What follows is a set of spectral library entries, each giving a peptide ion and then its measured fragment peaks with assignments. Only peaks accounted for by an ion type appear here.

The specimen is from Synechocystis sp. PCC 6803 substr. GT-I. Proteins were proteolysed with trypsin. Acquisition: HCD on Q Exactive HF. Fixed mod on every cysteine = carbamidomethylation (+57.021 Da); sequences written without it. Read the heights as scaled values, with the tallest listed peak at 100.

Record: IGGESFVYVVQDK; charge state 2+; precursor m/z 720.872
102.055 ... 9 = immonium E
115.050 ... 9 = int. GG
120.081 ... 11 = immonium F
129.102 ... 11 = y1-H2O
136.076 ... 27 = immonium Y
143.118 ... 14 = a2
147.113 ... 16 = y1
159.076 ... 6 = int. GE-CO
171.113 ... 44 = b2
187.071 ... 19 = int. GE
216.098 ... 7 = int. QD-CO
228.134 ... 41 = b3
235.108 ... 10 = int. SF
244.093 ... 32 = int. QD
256.093 ... 4 = int. GES-H2O
262.139 ... 24 = y2
263.139 ... 14 = int. VY
274.103 ... 9 = int. GES
329.182 ... 27 = a4
331.125 ... 15 = int. GGES
334.176 ... 9 = int. SFV
343.161 ... 7 = int. VQD
357.177 ... 23 = b4
362.206 ... 11 = int. VYV
372.188 ... 22 = y3-H2O
373.171 ... 23 = y3-NH3
390.198 ... 43 = y3
426.198 ... 4 = b5-H2O
489.267 ... 69 = y4
497.240 ... 11 = int. SFVY
563.284 ... 7 = a6
588.335 ... 42 = y5
591.278 ... 7 = b6
751.399 ... 100 = y6
850.467 ... 70 = y7
997.537 ... 38 = y8
1084.567 ... 61 = y9
1213.606 ... 8 = y10
1270.635 ... 27 = y11
1327.656 ... 70 = y12
Posterior probability: 99%

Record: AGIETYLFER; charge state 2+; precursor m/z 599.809
86.097 ... 100 = immonium L/I
101.071 ... 3 = a2
102.055 ... 2 = immonium E
129.066 ... 3 = b2
136.076 ... 3 = immonium Y
143.118 ... 11 = int. GI-CO
171.113 ... 4 = int. GI
175.119 ... 11 = y1
214.155 ... 3 = a3
242.150 ... 13 = b3
243.134 ... 9 = int. IE
300.153 ... 3 = int. GIE
304.161 ... 4 = y2
353.182 ... 3 = b4-H2O
371.192 ... 5 = b4
451.231 ... 15 = y3
564.315 ... 17 = y4
727.379 ... 16 = y5
828.423 ... 46 = y6
939.460 ... 14 = y7-H2O
957.467 ... 43 = y7
Posterior probability: 99%

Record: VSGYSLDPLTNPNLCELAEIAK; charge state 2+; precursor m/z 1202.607
183.149 ... 5 = int. PL-CO
211.144 ... 5 = int. PL
218.150 ... 10 = y2
226.119 ... 7 = b3-H2O
244.129 ... 5 = b3
308.124 ... 9 = int. SGY
312.191 ... 5 = int. PLT
316.150 ... 8 = int. SLD
331.234 ... 8 = y3
379.198 ... 19 = a4
395.156 ... 6 = int. SGYS
407.192 ... 6 = b4
426.235 ... 10 = int. PLTN
460.277 ... 6 = y4
476.214 ... 7 = b5-H2O
479.214 ... 5 = int. YSLD
494.224 ... 5 = b5
531.314 ... 10 = y5
579.313 ... 4 = a6
589.298 ... 5 = b6-H2O
607.308 ... 5 = b6
644.398 ... 6 = y6
704.322 ... 10 = b7-H2O
722.335 ... 26 = b7
773.441 ... 4 = y7
833.426 ... 4 = y15-NH3++
841.943 ... 14 = y15++
932.474 ... 6 = b9
933.473 ... 17 = y8
1015.511 ... 5 = b10-H2O
1033.517 ... 5 = b10
1046.559 ... 5 = y9
1147.565 ... 9 = b11
1160.596 ... 5 = y10
1257.652 ... 89 = y11
1371.695 ... 39 = y12
1472.742 ... 30 = y13
1585.819 ... 6 = y14
1665.859 ... 6 = y15-NH3
1682.880 ... 100 = y15
1797.907 ... 25 = y16
1910.986 ... 6 = y17
1998.028 ... 5 = y18
Posterior probability: 99%

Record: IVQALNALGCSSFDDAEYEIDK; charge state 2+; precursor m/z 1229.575
185.165 ... 10 = a2
200.103 ... 12 = int. QA
213.160 ... 9 = b2
228.135 ... 9 = int. VQ
262.140 ... 18 = y2
299.171 ... 23 = int. VQA
313.187 ... 12 = int. QAL
341.218 ... 38 = b3
370.209 ... 10 = int. ALNA
375.224 ... 16 = y3
384.260 ... 8 = a4
395.229 ... 3 = b4-NH3
412.255 ... 50 = b4
427.230 ... 5 = int. QALN
497.344 ... 6 = a5
504.266 ... 17 = y4
525.340 ... 14 = b5
622.356 ... 10 = b6-NH3
639.382 ... 9 = b6
667.330 ... 28 = y5
693.393 ... 17 = b7-NH3
710.420 ... 38 = b7
796.372 ... 12 = y6
806.478 ... 7 = b8-NH3
823.505 ... 8 = b8
867.410 ... 24 = y7
982.437 ... 18 = y8
1097.464 ... 15 = y9
1114.993 ... 5 = y20-NH3++
1244.536 ... 12 = y10
1331.565 ... 18 = y11
1418.596 ... 28 = y12
1578.627 ... 21 = y13
1617.640 ... 5 = y14-H2O
1635.650 ... 100 = y14
1748.734 ... 45 = y15
1819.772 ... 24 = y16
1916.791 ... 7 = y17-NH3
1933.815 ... 33 = y17
2046.903 ... 9 = y18
2117.939 ... 7 = y19
Posterior probability: 99%

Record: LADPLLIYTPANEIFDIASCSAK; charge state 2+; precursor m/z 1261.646
183.149 ... 9 = int. PL-CO
211.145 ... 22 = int. PL
300.155 ... 10 = b3
324.228 ... 39 = int. PLL
326.172 ... 7 = int. DPL
397.209 ... 9 = b4
437.312 ... 26 = int. PLLI
439.257 ... 10 = int. DPLL
482.297 ... 8 = a5
510.293 ... 28 = b5
552.244 ... 10 = y5
595.382 ... 7 = a6
600.377 ... 8 = int. PLLIY
623.285 ... 20 = y6
623.376 ... 59 = b6
736.366 ... 18 = y7
736.460 ... 34 = b7
851.394 ... 11 = y8
899.525 ... 10 = b8
998.469 ... 12 = y9
1000.572 ... 11 = b9
1111.546 ... 6 = y10
1112.558 ... 7 = y10 iso1
1522.721 ... 100 = y14
1623.771 ... 42 = y15
1768.818 ... 7 = y16-H2O
1786.835 ... 70 = y16
1899.921 ... 33 = y17
2012.989 ... 8 = y18
Posterior probability: 99%